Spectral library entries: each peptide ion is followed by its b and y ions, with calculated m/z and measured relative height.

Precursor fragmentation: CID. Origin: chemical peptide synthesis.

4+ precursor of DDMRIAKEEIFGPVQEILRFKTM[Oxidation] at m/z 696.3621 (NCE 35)
791.427 <1000> (y13++) | 717.892 <702> (y12++) | 718.054 <702> (y18+++) | 847.969 <257> (y14++) | 702.324 <240> (b6) | 839.449 <172> (b21+++)
601.298 <135> (b10++) | 830.419 <124> (b7) | 912.490 <116> (y15++) | 544.756 <115> (b9++) | 674.832 <110> (b11++) | 703.343 <100> (b12++)
631.287 <74> (b5) | 689.382 <73> (y11++) | 977.011 <70> (y16++) | 480.234 <66> (b8++) | 518.203 <64> (b4) | 811.449 <55> (y6)
929.954 <52> (b16++) | 873.132 <48> (b22+++) | 591.321 <43> (y9++) | 267.101 <41> (y2) | 459.923 <40> (y11+++) | 796.751 <38> (b20+++)
565.648 <38> (y14+++) | 959.461 <36> (b8) | 501.582 <36> (b13+++) | 542.264 <33> (y4) | 747.728 <30> (b19+++) | 640.855 <30> (y10++)
462.770 <29> (y7++) | 1053.576 <29> (y8) | 924.534 <29> (y7) | 527.953 <29> (y13+++) | 801.403 <28> (b14++) | 651.677 <26> (y16+++)
865.433 <21> (b15++) | 851.462 <21> (y21+++) | 415.713 <20> (b7++) | 608.662 <20> (y15+++) | 1181.635 <19> (y9) | 1088.504 <18> (b9)
401.201 <18> (b10+++) | 395.196 <18> (y3) | 534.605 <18> (b14+++) | 807.782 <16> (y20+++) | 469.231 <13> (b12+++) | 986.496 <13> (b17++)
478.931 <12> (y12+++) | 698.365 <11> (y5) | 889.805 <11> (y22+++) | 231.061 <10> (b2) | 620.305 <9> (b16+++) | 751.869 <9> (b13++)
406.228 <9> (y6++) | 271.155 <9> (y6+++) | 1201.588 <9> (b10) | 362.102 <9> (b3) | 450.224 <8> (b11+++) | 577.291 <7> (b15+++)
351.864 <6> (y8+++) | 233.460 <5> (y5+++) | 1280.703 <5> (y10) | 1121.089 <4> (b19++) | 427.573 <4> (y10+++) | 1405.678 <3> (b12)
1194.623 <3> (b20++) | 1076.577 <3> (y18++) | 316.147 <3> (b5++) | 277.478 <2> (b7+++) | 320.492 <2> (b8+++) | 363.506 <2> (b9+++)
1348.657 <2> (b11) | 1434.777 <2> (y12) | 394.550 <1> (y9+++) | 308.849 <1> (y7+++) | 1258.670 <1> (b21++) | 1377.756 <1> (y11)
1276.690 <1> (y21++) | 1581.846 <1> (y13) | 1601.799 <1> (b14)

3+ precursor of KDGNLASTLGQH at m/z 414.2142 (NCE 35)
450.743 <1000> (b9++) | 341.157 <622> (y3) | 156.077 <318> (y1) | 300.161 <316> (b6++) | 642.321 <274> (y6) | 528.278 <205> (b5)
454.241 <198> (y4) | 555.289 <173> (y5) | 394.201 <158> (b8++) | 599.315 <148> (b6) | 499.257 <126> (y10++) | 321.664 <122> (y6++)
479.254 <121> (b10++) | 357.182 <120> (y7++) | 543.283 <107> (b11++) | 343.677 <86> (b7++) | 227.624 <65> (y4++) | 278.148 <63> (y5++)
284.135 <57> (y2) | 686.347 <57> (b7) | 713.358 <53> (y7) | 301.151 <46> (b3) | 244.129 <42> (b2) | 264.642 <29> (b5++)
787.394 <27> (b8) | 171.082 <16> (y3++) | 415.194 <8> (b4) | 957.500 <7> (b10) | 208.100 <7> (b4++) | 940.485 <6> (y9)
413.725 <4> (y8++) | 826.442 <2> (y8)

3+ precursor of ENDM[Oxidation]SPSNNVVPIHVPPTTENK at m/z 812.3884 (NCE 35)
616.835 <1000> (y11++) | 921.989 <746> (y17++) | 922.436 <746> (b17++) | 666.370 <304> (y12++) | 786.399 <169> (y7) | 772.925 <102> (y14++)
511.767 <92> (y9++) | 1096.536 <78> (y20++) | 715.904 <62> (y13++) | 1203.495 <47> (b11) | 777.272 <44> (b7) | 1232.663 <39> (y11)
593.187 <28> (b5) | 873.463 <25> (y16++) | 1104.426 <24> (b10) | 885.468 <23> (y8) | 689.346 <22> (y6) | 1022.527 <20> (y9)
829.947 <20> (y15++) | 972.960 <19> (b18++) | 690.240 <14> (b6) | 1023.483 <14> (b19++) | 1145.026 <13> (b21++) | 1135.611 <11> (y10)
506.155 <11> (b4) | 592.294 <8> (y5) | 891.315 <8> (b8) | 1331.732 <7> (y12) | 261.156 <6> (y2) | 1153.558 <6> (y21++)
359.120 <6> (b3) | 393.703 <6> (y7++) | 568.309 <5> (y10++) | 1300.547 <4> (b12) | 491.246 <4> (y4) | 1413.631 <3> (b13)
244.093 <3> (b2) | 345.177 <3> (y6++) | 296.650 <3> (y5++) | 443.237 <2> (y8++) | 390.198 <2> (y3) | 1649.759 <1> (b15)

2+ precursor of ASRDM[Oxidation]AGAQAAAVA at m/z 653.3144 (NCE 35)
608.791 <1000> (b13++) | 559.256 <410> (b12++) | 523.738 <105> (b11++) | 577.240 <61> (b5) | 1117.505 <42> (b12) | 1046.468 <37> (b11)
904.394 <29> (b9) | 975.431 <24> (b10) | 601.330 <22> (y7) | 776.336 <17> (b8) | 488.219 <16> (b10++) | 530.293 <13> (y6)
574.280 <8> (y12++) | 617.796 <8> (y13++) | 705.298 <6> (b7) | 260.160 <6> (y3) | 402.235 <6> (y5) | 315.178 <6> (b3)
729.389 <5> (y9) | 331.198 <5> (y4) | 430.204 <3> (b4) | 189.123 <3> (y2) | 876.424 <3> (y10) | 991.451 <3> (y11)
648.277 <1> (b6) | 388.671 <1> (b8++) | 1147.552 <1> (y12) | 658.352 <1> (y8)

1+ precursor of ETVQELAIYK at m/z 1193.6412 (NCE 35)
771.388 <1000> (b7) | 607.381 <704> (y5) | 884.472 <640> (b8) | 494.297 <568> (y4) | 736.424 <560> (y6) | 1047.536 <312> (b9)
700.351 <274> (b6) | 1064.599 <229> (y9) | 864.483 <217> (y7) | 423.260 <131> (y3) | 963.551 <123> (y8) | 587.267 <103> (b5)
458.225 <69> (b4)

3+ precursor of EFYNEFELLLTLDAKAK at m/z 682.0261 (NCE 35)
802.948 <1000> (y14++) | 884.480 <421> (y15++) | 746.441 <327> (y7) | 745.927 <209> (y13++) | 859.525 <55> (y8) | 607.871 <53> (y11++)
543.350 <48> (y10++) | 645.393 <36> (y6) | 277.118 <33> (b2) | 972.609 <20> (y9) | 417.282 <19> (y4) | 532.309 <17> (y5)
430.266 <13> (y8++) | 1085.693 <11> (y10) | 373.724 <10> (y7++) | 486.808 <10> (y9++) | 554.225 <9> (b4) | 958.014 <6> (y16++)
830.336 <5> (b6) | 323.200 <5> (y6++) | 440.182 <4> (b3) | 913.964 <4> (b15++) | 959.378 <4> (b7) | 949.483 <3> (b16++)
1072.462 <3> (b8) | 218.150 <3> (y2) | 346.245 <3> (y3) | 266.658 <2> (y5++) | 1185.546 <2> (b9) | 1214.735 <1> (y11)
209.145 <1> (y4++) | 1298.630 <1> (b10) | 681.406 <1> (y12++) | 1361.804 <1> (y12) | 1604.889 <1> (y14)

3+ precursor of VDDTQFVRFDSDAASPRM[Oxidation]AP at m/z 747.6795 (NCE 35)
1063.484 <1000> (b19++) | 674.329 <763> (y6) | 784.355 <612> (b14++) | 587.297 <604> (y5) | 827.871 <461> (b15++) | 713.318 <251> (b12++)
718.833 <218> (y13++) | 1027.965 <168> (b18++) | 841.901 <162> (y15++) | 816.403 <124> (y8) | 1013.968 <122> (y18++) | 805.373 <115> (b7)
655.804 <113> (b11++) | 612.288 <108> (b10++) | 768.367 <105> (y14++) | 559.236 <85> (b5) | 905.931 <83> (y16++) | 956.455 <80> (y17++)
1018.462 <77> (y10) | 961.474 <73> (b8) | 931.430 <66> (y9) | 706.304 <64> (b6) | 1223.569 <48> (b10) | 954.448 <46> (b17++)
1071.481 <38> (y19++) | 337.668 <36> (y6++) | 640.782 <36> (y12++) | 431.177 <30> (b4) | 1425.628 <27> (b12) | 294.152 <25> (y5++)
373.187 <25> (y7++) | 490.244 <25> (y4) | 481.241 <23> (b8++) | 1496.665 <20> (b13) | 1108.542 <19> (b9) | 330.130 <18> (b3)
876.397 <17> (b16++) | 567.248 <17> (y11++) | 509.735 <17> (y10++) | 1310.601 <14> (b11) | 408.705 <13> (y8++) | 1133.489 <11> (y11)
1567.702 <10> (b14) | 1280.558 <9> (y12) | 466.219 <6> (y9++) | 1654.734 <6> (b15) | 334.143 <5> (y3) | 554.775 <5> (b9++)
215.103 <2> (b2)